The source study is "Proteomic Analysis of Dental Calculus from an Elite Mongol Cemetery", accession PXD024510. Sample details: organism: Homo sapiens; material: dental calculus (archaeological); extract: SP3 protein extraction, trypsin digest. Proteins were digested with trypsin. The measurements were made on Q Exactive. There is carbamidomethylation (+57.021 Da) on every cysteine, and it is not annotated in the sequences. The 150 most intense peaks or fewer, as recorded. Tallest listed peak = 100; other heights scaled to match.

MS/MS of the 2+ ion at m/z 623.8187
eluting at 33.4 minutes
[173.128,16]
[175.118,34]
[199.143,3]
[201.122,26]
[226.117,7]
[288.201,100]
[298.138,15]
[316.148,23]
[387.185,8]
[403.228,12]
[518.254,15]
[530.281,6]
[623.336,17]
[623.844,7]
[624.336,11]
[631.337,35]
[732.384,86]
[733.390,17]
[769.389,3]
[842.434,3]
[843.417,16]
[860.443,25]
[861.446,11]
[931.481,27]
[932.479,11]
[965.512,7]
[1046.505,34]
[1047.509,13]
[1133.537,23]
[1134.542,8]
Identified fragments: 175.12 (y1), 288.20 (y2), 403.23 (y3), 518.25 (y4), 631.34 (y5), 732.38 (y6), 860.44 (y7), 931.48 (y8), 1046.51 (y9), 1133.54 (y10), 201.12 (b2), 316.15 (b3), 387.19 (b4), 842.43 (y7-H2O), 843.42 (y7-NH3), 298.14 (b3-H2O), 173.13 (a2), 733.39 (y6 isotope), 861.45 (y7 isotope), 932.48 (y8 isotope), 1047.51 (y9 isotope), 1134.54 (y10 isotope)
Sequence: LSDAQTIDDLR
ID confidence: 99%
Mass error: +2.2 ppm
Matched intensity: 90%
Backbone bonds with an ion: 10 of 10
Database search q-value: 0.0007